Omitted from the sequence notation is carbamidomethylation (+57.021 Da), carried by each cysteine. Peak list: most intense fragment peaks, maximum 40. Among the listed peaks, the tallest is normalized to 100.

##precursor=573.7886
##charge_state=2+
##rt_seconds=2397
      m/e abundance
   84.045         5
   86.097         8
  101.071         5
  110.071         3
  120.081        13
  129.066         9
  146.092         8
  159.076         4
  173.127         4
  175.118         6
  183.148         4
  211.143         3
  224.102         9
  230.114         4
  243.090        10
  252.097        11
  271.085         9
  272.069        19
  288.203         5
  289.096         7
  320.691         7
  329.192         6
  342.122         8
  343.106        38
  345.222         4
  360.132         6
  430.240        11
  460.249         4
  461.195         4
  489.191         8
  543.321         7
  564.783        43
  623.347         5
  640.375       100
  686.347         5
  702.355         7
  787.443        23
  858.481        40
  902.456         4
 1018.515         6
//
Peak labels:
- 84.045: immonium Q-NH3
- 86.097: immonium L/I
- 101.071: a(1)
- 120.081: immonium F
- 159.076: internal TG
- 175.118: y(1)
- 183.148: internal PL-CO
- 211.143: internal PL
- 271.085: b(2)-H2O
- 272.069: b(2)-NH3
- 289.096: b(2)
- 320.691: y(6)^2+
- 329.192: y(3)
- 342.122: b(3)-H2O
- 343.106: b(3)-NH3
- 360.132: b(3)
- 430.240: y(4)
- 489.191: b(4)-H2O
- 543.321: y(5)
- 564.783: parent-H2O^2+
- 623.347: y(6)-NH3
- 640.375: y(6)
- 787.443: y(7)
- 858.481: y(8)
- 1018.515: y(9)
Peptide matches: {"QCAFPLTGPR": 0.99}
Formula: C50H79N15O14S | Precursor error: -2.2 ppm | Share of listed intensity explained: 81% | Bond coverage: 8 of 9 | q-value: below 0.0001 | Source protein: Succinyl-CoA:3-ketoacid-coenzyme A transferase (SMACR_05910, A0A8S8ZW97) | Location: 455-464 | Protein's organism: Sordaria macrospora | Order taken from the database: G8-P9

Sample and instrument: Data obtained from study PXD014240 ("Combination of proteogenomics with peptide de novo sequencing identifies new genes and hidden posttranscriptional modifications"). Organism: Sordaria macrospora. Sample conditions: strain: R19027 (wild type); genotype: wild type; genome: PRJNA391581; material: mycelium; time: 7 days; medium: BMM liquid medium; method: trypsin digestion, pH 8. Protease: trypsin.